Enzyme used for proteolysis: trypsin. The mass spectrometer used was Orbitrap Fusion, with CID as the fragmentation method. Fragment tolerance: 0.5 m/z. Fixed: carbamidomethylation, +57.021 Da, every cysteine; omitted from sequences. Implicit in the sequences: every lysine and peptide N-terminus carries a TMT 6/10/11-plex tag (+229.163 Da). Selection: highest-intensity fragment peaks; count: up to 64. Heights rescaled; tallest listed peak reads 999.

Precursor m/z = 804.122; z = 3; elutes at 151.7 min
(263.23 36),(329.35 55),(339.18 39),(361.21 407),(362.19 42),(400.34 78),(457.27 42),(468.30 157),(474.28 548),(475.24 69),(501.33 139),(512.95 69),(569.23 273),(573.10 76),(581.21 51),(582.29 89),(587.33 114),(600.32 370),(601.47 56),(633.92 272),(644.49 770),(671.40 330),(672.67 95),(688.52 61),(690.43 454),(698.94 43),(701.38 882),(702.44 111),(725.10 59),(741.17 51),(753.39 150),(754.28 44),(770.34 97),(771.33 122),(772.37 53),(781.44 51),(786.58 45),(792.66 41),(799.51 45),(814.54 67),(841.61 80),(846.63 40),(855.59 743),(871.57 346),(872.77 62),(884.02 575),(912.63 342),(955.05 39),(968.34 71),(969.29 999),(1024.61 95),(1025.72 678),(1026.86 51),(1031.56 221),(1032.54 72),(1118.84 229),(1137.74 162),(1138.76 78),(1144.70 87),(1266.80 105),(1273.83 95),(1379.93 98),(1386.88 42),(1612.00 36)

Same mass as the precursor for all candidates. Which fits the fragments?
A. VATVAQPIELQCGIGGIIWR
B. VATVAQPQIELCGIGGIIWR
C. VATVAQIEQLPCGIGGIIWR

Select B (VATVAQPQIELCGIGGIIWR). Matched b and y ions: 18 for A, 24 for B and 18 for C.

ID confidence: almost certain, 99%
Fragment assignments: b1 (329.35), y2 (361.21), y2 iso1 (362.19), b2 (400.34), y3-NH3 (457.27), y3 (474.28), y3 iso1 (475.24), b3 (501.33), y10++ (573.10), y4 (587.33), b4 (600.32), b4 iso1 (601.47), b10++ (633.92), y5 (644.49), b5 (671.40), b11++ (690.43), y6 (701.38), y6 iso1 (702.44), b12++ (770.34), b6-H2O (781.44), b6 (799.51), y7 (814.54), b14-H2O++ (846.63), b14++ (855.59), y8 (871.57), b15++ (884.02), b16++ (912.63), b17++ (969.29), b8 (1024.61), b18++ (1025.72), y9 (1031.56), b19++ (1118.84), b9 (1137.74), b9 iso1 (1138.76), y10 (1144.70), b10 (1266.80), y11 (1273.83), b11 (1379.93), y12 (1386.88), y14 (1612.00)